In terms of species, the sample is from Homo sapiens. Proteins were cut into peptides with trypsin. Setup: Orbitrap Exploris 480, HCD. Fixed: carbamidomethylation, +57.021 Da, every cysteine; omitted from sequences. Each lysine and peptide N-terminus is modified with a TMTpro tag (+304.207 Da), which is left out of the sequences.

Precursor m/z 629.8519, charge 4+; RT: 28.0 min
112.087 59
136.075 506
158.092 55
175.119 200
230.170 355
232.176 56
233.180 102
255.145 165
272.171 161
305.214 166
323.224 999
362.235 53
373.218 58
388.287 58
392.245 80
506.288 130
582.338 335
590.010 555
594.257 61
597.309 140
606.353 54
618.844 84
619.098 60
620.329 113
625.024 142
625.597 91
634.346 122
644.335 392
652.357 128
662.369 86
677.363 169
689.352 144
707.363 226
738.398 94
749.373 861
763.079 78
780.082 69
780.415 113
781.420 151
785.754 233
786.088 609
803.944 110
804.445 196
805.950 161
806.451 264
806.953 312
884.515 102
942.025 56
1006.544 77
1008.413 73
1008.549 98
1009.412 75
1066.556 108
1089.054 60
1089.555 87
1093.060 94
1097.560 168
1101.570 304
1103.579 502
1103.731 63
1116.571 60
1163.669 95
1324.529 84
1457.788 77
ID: SNQN[+0.9840]GKDSKPSSTPR
Conf.: almost certain, 99%
Other contenders: -
Elemental formula: C87[13C]21H181N25[15N]6O36
Monoisotopic mass: 2515.3812 Da
Error: -1.1 ppm
Species: Homo sapiens
Precursor neutral mass: 2515.378 Da
Interpreted peaks:
m/z 175.12: y1
m/z 272.17: y2
m/z 373.22: y3
m/z 644.34: y6
m/z 1163.67: y8
m/z 582.34: y8(2+)
m/z 884.52: y11(2+)
m/z 590.01: y11(3+)
m/z 942.03: y12(2+)
m/z 392.25: b1
m/z 506.29: b2
m/z 634.35: b3
m/z 749.37: b4
m/z 677.36: b7(2+)
m/z 625.02: b9(3+)
m/z 158.09: y1-NH3
m/z 255.15: y2-NH3
m/z 606.35: a3
m/z 625.60: p-NH3(4+)
m/z 112.09: imm. R-NH3
m/z 305.21: intact tag